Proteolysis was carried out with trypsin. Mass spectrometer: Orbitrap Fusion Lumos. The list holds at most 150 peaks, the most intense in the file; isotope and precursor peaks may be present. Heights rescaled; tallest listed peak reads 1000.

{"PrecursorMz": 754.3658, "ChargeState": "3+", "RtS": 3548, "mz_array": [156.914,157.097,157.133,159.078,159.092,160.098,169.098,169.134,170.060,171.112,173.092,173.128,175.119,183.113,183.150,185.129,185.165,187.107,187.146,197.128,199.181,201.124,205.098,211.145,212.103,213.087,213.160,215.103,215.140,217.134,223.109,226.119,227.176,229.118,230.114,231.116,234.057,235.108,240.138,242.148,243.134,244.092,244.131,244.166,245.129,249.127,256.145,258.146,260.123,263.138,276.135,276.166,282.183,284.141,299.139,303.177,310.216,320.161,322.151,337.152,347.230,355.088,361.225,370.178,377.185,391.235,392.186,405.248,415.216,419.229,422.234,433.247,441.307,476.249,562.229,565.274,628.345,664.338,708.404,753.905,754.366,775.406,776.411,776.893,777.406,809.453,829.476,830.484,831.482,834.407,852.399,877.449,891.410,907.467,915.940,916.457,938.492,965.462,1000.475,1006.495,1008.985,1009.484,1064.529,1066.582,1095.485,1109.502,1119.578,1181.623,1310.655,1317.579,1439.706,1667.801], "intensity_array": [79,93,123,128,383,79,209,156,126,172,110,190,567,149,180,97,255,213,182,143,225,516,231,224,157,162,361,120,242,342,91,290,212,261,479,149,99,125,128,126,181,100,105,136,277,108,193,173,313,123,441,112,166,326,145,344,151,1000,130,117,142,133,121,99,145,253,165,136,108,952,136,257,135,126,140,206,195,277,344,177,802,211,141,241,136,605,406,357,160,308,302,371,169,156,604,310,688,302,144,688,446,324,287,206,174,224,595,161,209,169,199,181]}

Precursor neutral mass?
A neutral mass of 2260.076 Da follows from (m/z − 1.00728) × 3.

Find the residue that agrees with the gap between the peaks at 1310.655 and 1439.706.
The step is 129.051; glutamate (E) has residue mass 129.043 and matches it.

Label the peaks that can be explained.
754.366 → precursor^3
938.492 → y8
809.453 → y7
915.940 → y15^2
175.119 → y1
1008.985 → y16^2
159.092 → immonium W
708.404 → y6
217.134 → a2
1009.484 → y16^2 isotope
260.123 → int TGT
834.407 → y14^2
245.129 → b2
776.893 → y13^2
1310.655 → y11
1066.582 → y9
1439.706 → y12
1667.801 → y14
258.146 → int GTV
1181.623 → y10
1000.475 → y16-NH3^2
562.229 → int PWYD

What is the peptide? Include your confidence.
FPWYDLEEDKETGTVLYR
Certainty: 0.99

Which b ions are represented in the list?
b2.

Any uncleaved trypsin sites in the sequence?
1, namely after K10.

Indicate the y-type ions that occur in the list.
y1, y6, y7, y8, y9, y10, y11, y12, y13, y14, y15 and y16.

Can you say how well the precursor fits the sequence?
The error is +3.0 ppm, given a calculated m/z of 754.3635.